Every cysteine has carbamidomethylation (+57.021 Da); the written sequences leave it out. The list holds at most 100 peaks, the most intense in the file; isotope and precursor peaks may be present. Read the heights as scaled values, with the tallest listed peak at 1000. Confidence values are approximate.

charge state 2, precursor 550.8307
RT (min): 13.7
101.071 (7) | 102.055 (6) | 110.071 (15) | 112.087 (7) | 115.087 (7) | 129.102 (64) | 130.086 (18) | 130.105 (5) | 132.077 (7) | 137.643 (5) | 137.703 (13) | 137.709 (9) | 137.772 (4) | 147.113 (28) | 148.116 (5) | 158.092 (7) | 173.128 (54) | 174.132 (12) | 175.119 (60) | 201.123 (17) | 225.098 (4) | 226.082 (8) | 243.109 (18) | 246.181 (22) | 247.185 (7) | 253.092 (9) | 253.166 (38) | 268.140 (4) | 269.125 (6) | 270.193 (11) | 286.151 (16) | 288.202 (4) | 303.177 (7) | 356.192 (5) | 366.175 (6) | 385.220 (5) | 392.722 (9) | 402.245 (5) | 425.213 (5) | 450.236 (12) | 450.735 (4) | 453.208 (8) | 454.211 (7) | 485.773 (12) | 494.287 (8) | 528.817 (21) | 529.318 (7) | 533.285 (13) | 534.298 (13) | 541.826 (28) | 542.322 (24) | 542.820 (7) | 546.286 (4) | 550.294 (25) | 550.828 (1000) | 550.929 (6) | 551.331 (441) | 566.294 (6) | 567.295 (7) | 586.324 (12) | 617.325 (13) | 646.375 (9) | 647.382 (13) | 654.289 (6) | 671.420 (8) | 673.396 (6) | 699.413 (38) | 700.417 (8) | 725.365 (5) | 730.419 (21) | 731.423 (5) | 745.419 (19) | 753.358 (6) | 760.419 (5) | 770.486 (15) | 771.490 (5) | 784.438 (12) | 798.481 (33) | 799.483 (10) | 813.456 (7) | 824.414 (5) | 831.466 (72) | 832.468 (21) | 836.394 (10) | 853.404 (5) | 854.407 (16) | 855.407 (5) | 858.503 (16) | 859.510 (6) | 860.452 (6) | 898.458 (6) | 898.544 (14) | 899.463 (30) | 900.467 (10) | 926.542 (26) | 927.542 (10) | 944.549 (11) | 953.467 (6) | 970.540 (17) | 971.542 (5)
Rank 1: IRTGSALVQR
Conf.: 0.99
Could also be: none found
PTMs: none | Mass error: +0.6 ppm | Bond coverage: 8 of 9 | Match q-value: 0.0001 | Species: Homo sapiens | Neutral mass: 1099.647 Da | Residues whose order the peaks leave open: S5-A6
Marked peaks: 101.07 -> Q immonium, 112.09 -> R-NH3 immonium, 158.09 -> y1-NH3, 175.12 -> y1, 253.17 -> b2-NH3, 270.19 -> b2, 286.15 -> y2-NH3, 303.18 -> y2, 385.22 -> y3-NH3, 402.25 -> y3, 485.77 -> y9-NH3^2, 494.29 -> y9^2, 541.83 -> prec-H2O^2, 542.32 -> prec-H2O^2 M+1, 542.82 -> prec-H2O^2 M+2, 550.83 -> prec^2, 551.33 -> prec^2 M+1, 586.32 -> b6, 671.42 -> a7, 673.40 -> y6, 699.41 -> b7, 700.42 -> b7 M+1, 730.42 -> y7, 731.42 -> y7 M+1, 770.49 -> a8, 771.49 -> a8 M+1, 798.48 -> b8, 799.48 -> b8 M+1, 813.46 -> y8-H2O, 831.47 -> y8, 832.47 -> y8 M+1, 898.54 -> a9, 926.54 -> b9, 927.54 -> b9 M+1, 970.54 -> y9-NH3, 971.54 -> y9-NH3 M+1
Probably mixed in: TVDHLGTEVK/2 at m/z 549.79, with 147.11 -> y1, 201.12 -> b2, 246.18 -> y2, 453.21 -> b4, 566.29 -> b5, 646.38 -> y6, 853.40 -> b8, 898.46 -> y8

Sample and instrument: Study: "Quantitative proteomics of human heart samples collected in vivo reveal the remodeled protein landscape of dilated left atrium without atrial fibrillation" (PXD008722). The sample was prepared from Homo sapiens. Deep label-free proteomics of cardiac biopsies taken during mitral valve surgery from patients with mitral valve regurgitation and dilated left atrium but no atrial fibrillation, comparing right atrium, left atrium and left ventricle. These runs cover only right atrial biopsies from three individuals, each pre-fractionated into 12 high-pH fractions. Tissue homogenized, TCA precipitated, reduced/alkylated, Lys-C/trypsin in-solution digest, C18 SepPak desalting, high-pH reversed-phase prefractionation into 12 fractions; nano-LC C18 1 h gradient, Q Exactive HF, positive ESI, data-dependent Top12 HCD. Experimental condition: material: right atrium biopsy; clinical group: mitral valve regurgitation; fraction: 2. Peptides were produced with trypsin as the protease. Fragmentation used: HCD.